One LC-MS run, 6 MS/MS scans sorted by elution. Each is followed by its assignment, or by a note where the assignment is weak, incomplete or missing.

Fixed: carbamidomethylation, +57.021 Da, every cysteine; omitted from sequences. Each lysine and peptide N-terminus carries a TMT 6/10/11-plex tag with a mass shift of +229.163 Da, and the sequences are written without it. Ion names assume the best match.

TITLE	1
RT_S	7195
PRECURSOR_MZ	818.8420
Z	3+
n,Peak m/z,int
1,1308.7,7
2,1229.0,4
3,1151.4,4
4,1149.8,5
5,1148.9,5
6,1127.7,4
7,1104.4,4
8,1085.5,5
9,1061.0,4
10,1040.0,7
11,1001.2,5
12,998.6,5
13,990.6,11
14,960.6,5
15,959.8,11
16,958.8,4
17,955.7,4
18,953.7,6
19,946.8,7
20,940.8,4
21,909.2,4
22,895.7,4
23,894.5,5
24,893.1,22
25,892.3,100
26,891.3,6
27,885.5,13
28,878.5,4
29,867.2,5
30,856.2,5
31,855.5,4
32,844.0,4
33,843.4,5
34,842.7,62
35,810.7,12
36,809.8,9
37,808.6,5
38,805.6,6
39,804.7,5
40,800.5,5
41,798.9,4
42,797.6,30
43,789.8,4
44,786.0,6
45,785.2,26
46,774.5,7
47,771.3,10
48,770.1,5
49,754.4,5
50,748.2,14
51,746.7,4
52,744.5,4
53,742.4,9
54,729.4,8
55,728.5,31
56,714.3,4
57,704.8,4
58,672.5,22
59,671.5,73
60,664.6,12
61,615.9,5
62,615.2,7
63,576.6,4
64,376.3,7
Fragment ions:
376.3	y1
671.5	y4
885.5	y6
998.6	y7
805.6	b3
664.6	b8^2+
728.5	b9^2+
785.2	b10^2+
842.7	b11^2+
892.3	b12^2+
940.8	b13^2+
990.6	b14^2+
672.5	y4 13C
Rank 1: KSMVPVQVQLDVPVVK isolated at M+1
Confidence in the match: 0.98
PTMs: only the fixed ones; Protein's organism: Homo sapiens

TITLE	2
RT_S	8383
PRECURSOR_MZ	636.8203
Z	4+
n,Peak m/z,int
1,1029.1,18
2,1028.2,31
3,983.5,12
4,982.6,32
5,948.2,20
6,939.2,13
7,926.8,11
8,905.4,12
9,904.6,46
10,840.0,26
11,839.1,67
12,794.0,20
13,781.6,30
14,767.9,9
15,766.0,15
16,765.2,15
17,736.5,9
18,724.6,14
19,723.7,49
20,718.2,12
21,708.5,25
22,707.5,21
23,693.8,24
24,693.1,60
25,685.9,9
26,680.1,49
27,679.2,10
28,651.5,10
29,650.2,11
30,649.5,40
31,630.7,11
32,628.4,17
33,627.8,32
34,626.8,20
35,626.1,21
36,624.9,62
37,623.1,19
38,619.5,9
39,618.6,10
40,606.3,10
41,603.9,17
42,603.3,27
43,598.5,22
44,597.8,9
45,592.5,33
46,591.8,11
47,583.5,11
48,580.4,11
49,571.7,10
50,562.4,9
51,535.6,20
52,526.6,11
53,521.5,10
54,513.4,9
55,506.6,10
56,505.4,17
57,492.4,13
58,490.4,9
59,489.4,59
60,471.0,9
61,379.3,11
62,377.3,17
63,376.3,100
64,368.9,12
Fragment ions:
376.3	y1
489.4	y2
649.5	y3
736.5	y4
368.9	y4^2+
982.6	y6
597.8	b7^2+
781.6	b10^2+
839.1	b11^2+
904.6	b12^2+
948.2	b13^2+
1028.2	b14^2+
377.3	y1 13C
490.4	y2 13C
983.5	y6 13C
Rank 1: IHWWENVYGFDMSCIK isolated at M+1
Confidence in the match: 0.98
PTMs: only the fixed ones; Protein's organism: Homo sapiens

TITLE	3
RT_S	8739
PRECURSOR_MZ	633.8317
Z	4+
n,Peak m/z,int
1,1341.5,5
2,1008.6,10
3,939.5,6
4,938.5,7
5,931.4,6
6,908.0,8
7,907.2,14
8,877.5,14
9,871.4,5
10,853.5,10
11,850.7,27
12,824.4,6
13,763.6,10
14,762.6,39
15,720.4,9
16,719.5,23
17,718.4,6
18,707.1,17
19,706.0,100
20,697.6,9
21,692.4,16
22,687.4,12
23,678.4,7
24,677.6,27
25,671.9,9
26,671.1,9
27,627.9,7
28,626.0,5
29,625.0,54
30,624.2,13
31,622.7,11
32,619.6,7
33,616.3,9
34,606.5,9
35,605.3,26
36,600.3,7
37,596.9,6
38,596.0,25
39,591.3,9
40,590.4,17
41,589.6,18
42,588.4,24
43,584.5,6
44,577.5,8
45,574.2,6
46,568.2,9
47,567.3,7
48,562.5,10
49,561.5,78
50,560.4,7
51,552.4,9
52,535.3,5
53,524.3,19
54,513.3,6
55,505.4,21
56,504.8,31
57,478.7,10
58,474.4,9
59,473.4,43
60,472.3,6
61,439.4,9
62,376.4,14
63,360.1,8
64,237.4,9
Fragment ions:
376.4	y1
473.4	y2
237.4	y2^2+
588.4	y3
719.5	y4
596.0	y8^2+
677.6	y9^2+
706.0	y10^2+
762.6	y11^2+
600.3	b4
877.5	b6
439.4	b6^2+
1008.6	b7
504.8	b7^2+
561.5	b8^2+
850.7	b13^2+
907.2	b14^2+
474.4	y2 13C
720.4	y4 13C
Rank 1: ADAIYNMIGYPNFIMDPK isolated at M+1
Confidence in the match: 0.99
PTMs: only the fixed ones; Protein's organism: Homo sapiens

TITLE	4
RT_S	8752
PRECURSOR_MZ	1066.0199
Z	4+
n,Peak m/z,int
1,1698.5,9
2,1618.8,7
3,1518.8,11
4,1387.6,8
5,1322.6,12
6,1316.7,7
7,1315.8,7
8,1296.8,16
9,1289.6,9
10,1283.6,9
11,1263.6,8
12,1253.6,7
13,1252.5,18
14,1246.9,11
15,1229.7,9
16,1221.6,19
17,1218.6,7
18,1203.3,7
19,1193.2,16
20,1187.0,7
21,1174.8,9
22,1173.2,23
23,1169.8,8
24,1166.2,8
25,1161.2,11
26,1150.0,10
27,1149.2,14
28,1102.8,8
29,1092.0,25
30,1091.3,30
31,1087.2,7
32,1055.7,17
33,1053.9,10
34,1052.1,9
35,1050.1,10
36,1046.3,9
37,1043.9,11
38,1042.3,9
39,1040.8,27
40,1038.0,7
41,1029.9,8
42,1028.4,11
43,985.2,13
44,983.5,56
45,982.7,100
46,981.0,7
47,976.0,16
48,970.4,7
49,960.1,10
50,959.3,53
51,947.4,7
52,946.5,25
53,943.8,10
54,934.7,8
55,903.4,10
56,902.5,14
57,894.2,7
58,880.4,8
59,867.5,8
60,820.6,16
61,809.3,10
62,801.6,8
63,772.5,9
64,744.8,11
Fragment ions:
982.7	y14^2+
1091.3	y16^2+
946.5	b6
959.3	b14^2+
1040.8	b15^2+
1149.2	b17^2+
947.4	b6 13C
Rank 1: VLM(ox)VEEPSMNLEWLYGCPPPYHTFEEPVYMK isolated at M+1
Confidence in the match: 0.45
Alternative assignments: VLMVEEPSM(ox)NLEWLYGCPPPYHTFEEPVYMK isolated at M+1 (0.15)

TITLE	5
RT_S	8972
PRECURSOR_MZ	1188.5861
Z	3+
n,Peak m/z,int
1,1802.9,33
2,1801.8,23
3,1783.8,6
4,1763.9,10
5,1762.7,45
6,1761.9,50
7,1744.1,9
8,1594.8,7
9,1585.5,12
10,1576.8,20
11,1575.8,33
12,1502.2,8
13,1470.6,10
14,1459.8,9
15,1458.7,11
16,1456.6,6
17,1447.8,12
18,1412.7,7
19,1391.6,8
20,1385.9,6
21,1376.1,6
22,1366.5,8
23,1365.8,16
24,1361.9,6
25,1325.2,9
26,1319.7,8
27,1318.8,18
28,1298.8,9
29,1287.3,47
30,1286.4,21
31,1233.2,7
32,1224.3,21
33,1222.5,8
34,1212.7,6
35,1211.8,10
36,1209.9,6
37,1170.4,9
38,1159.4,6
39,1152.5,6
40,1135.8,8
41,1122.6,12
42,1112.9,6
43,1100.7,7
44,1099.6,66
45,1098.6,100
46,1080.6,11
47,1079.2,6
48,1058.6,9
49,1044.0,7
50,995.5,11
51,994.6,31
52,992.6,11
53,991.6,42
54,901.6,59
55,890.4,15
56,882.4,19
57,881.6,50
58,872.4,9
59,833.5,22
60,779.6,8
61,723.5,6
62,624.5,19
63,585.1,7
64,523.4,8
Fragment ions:
523.4	y2
624.5	y3
723.5	y4
1098.6	y7
1211.8	y8
1298.8	y9
1458.7	y10
1801.8	y13
901.6	y13^2+
994.6	y14^2+
1058.6	y15^2+
1286.4	y19^2+
1365.8	y21^2+
833.5	b5
890.4	b6
991.6	b7
1318.8	b10
1447.8	b11
1575.8	b12
1761.9	b13
881.6	b13^2+
1233.2	b19^2+
1470.6	b23^2+
1080.6	y7-H2O
1783.8	y13-H2O
1044.0	b16-H2O^2+
1224.3	b19-H2O^2+
1585.5	b25-H2O^2+
872.4	b13-H2O^2+ or b6-H2O
992.6	b7 13C
1099.6	y7 13C
1212.7	y8 13C
1319.7	b10 13C
1459.8	y10 13C
1576.8	b12 13C
1762.7	b13 13C
Rank 1: IFETLGTPTEEQWPDMCSLPDYVTFK isolated at M+1
Confidence in the match: 0.98
PTMs: only the fixed ones; Protein's organism: Homo sapiens

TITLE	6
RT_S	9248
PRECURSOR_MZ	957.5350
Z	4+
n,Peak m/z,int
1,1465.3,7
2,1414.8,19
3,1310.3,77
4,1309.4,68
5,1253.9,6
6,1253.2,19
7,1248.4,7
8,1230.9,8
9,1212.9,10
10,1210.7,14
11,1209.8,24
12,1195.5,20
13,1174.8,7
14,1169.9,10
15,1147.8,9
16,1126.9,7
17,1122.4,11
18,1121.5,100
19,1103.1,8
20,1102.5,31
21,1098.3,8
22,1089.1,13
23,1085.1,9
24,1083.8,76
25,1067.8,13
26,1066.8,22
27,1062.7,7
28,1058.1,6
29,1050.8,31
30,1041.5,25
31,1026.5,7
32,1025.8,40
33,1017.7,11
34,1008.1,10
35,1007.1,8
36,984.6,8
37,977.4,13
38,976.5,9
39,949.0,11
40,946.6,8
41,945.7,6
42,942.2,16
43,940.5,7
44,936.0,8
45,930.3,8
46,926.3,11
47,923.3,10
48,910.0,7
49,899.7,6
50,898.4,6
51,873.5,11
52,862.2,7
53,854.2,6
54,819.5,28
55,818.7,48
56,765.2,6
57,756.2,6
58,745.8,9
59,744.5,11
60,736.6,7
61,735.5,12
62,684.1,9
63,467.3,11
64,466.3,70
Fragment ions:
466.3	y4
735.5	y7
898.4	y8
1209.8	y11
1230.9	y23^2+
1017.7	b16^2+
1102.5	b18^2+
1195.5	b19^2+
1253.2	b20^2+
1309.4	b21^2+
1414.8	b23^2+
1465.3	b24^2+
1058.1	b17-H2O^2+
984.6	a6
467.3	y4 13C
736.6	y7 13C
1210.7	y11 13C
Rank 1: YLN(deam)DLYILELRPGSGVVAWDIPITYGVLPPPR
Confidence in the match: 0.75
Alternative assignments: YLNDLYILELRPGSGVVAWDIPITYGVLPPPR isolated at M+1 (0.10)
Protein's organism: Homo sapiens

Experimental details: Species sampled: Homo sapiens. The proteins had been digested by trypsin. Instrument: Orbitrap Fusion Lumos (fragmentation by CID). Expect fragment mass errors of up to 0.5 m/z.